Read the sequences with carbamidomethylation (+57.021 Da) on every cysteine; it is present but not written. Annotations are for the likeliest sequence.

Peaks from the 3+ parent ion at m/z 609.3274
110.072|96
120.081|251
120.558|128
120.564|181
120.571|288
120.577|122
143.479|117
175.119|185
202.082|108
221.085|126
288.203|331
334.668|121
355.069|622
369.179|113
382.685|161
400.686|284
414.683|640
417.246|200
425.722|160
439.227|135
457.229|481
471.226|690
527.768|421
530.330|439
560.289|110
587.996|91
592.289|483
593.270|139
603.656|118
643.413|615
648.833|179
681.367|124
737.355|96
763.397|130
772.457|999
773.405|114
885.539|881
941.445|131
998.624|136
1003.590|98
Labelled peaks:
175.119 y1 +R
288.203 y2 +L
417.246 y3 +E
530.330 y4 +L
643.413 y5 +L
772.457 y6 +E
885.539 y7 +L
998.624 y8 +L
334.668 b5++
414.683 b6++ +C
941.445 b7 +L
471.226 b7++
527.768 b8++ +L
592.289 b9++ +E
648.833 b10++ +L
587.996 precursor-CH4SO+++
603.656 precursor-NH3+++
110.072 Imm-H
Peptide: HRM(ox)INCLLELLELR
Confidence: probable
Molecular formula: C78H136N24O22S2; Precursor mass error: -5.4 ppm; Matched intensity: 62%; Measured neutral mass: 1824.960 Da

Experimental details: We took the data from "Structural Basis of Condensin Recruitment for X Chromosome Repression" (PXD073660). Species sampled: Caenorhabditis elegans. Sample details: treatment: BS3 cross-linking; dose: 0.5 mM BS3; extract: in-gel trypsin digest of cross-linked bands. Digestion enzyme: trypsin. Acquisition was done on Orbitrap Ascend.